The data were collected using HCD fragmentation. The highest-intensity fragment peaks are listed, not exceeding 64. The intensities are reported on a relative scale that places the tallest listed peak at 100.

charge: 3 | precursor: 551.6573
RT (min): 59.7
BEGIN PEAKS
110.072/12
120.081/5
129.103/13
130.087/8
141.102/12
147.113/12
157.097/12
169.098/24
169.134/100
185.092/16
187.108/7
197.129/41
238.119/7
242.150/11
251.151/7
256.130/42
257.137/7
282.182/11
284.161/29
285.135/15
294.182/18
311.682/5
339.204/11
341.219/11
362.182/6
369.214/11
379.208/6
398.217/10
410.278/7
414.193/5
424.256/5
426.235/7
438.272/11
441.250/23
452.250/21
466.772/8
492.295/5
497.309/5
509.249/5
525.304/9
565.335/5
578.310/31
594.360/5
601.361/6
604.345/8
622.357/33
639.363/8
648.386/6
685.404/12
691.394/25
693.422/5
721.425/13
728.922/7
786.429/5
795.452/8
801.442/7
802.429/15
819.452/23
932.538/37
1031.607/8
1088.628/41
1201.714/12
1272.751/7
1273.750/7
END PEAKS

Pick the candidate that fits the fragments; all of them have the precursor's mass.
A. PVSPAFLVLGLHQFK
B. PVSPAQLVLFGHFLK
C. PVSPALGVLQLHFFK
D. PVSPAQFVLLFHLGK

The answer is C. Looking at matched b and y ions, we get 10 for A, 9 for B, 21 for C and 9 for D.

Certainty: 0.99
Peaks accounted for: {"y1": 147.113, "y2": 294.182, "y3": 441.250, "y4": 578.310, "y5": 691.394, "y6": 819.452, "y7": 932.538, "y7 2+": 466.772, "y8": 1031.607, "y9": 1088.628, "y10": 1201.714, "y10 2+": 601.361, "y11": 1272.751, "y12 2+": 685.404, "y13 2+": 728.922, "b2": 197.129, "b3": 284.161, "b5": 452.250, "b6": 565.335, "b7": 622.357, "b8": 721.425, "y1-H2O": 129.103, "y1-NH3": 130.087, "y6-NH3": 802.429, "b7-H2O": 604.345, "a2": 169.134, "a5": 424.256, "a7": 594.360, "int PA-CO": 141.102, "int GV": 157.097, "int PA": 169.098, "int SP": 185.092, "int VS": 187.108, "int SPA-H2O": 238.119, "int LQ": 242.150, "int LH": 251.151, "int SPA": 256.130, "int PAL": 282.182, "int HF": 285.135, "int PALG": 339.204, "int VLQ": 341.219, "int SPAL": 369.214, "int QLH": 379.208, "int LHF": 398.217, "int PALGV": 438.272, "int LQLH": 492.295, "immonium H": 110.072, "immonium F": 120.081, "y11 13C": 1273.750}